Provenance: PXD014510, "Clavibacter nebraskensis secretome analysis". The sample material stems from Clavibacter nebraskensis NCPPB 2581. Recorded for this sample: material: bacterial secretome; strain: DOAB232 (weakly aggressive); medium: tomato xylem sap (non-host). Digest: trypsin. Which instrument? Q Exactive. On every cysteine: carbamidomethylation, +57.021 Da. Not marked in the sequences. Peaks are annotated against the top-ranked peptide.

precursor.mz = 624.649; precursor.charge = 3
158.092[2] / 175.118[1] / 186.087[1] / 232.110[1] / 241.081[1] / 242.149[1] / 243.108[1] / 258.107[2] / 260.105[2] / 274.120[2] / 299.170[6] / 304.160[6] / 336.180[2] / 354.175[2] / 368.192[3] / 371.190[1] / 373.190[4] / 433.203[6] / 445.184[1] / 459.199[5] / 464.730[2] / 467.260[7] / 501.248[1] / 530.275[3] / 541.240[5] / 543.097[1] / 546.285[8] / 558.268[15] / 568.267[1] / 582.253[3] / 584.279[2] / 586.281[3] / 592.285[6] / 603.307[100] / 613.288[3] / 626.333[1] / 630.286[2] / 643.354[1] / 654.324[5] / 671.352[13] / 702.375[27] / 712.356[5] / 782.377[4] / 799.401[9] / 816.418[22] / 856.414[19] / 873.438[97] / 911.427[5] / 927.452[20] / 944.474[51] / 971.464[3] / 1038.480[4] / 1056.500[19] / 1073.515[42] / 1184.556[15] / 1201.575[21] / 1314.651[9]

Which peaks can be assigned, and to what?
158.092 = a2, 175.118 = y1, 186.087 = b2, 232.110 = int. CV-28, 242.149 = int. IQ, 243.108 = int. AGN, 258.107 = int. QE, 260.105 = int. CV, 274.120 = int. LC, 299.170 = b3, 304.160 = y2, 371.190 = int. IQE, 373.190 = int. LCV, 433.203 = y3, 459.199 = b4, 501.248 = int. CVIQ, 530.275 = a5, 541.240 = b5-17, 546.285 = y4, 558.268 = b5, 586.281 = y5-17, 592.285 = y11-18^2, 603.307 = y5, 643.354 = a6, 654.324 = b6-17, 671.352 = b6, 702.375 = y6, 782.377 = b7-17, 799.401 = b7, 816.418 = y7, 856.414 = y8-17, 873.438 = y8, 911.427 = b8-17, 927.452 = y9-17, 944.474 = y9, 1056.500 = b10, 1073.515 = y10, 1184.556 = y11-17, 1201.575 = y11, 1314.651 = y12

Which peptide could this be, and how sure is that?
#1 NALCVIQEAGNVGLEER (prob. 99%)

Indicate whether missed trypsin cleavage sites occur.
No, none.

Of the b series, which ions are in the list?
b2, b3, b4, b5, b6, b7 and b10.

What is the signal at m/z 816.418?
m/z 816.418, ion y7, the last 7 residues (NVGLEER), charge 1+.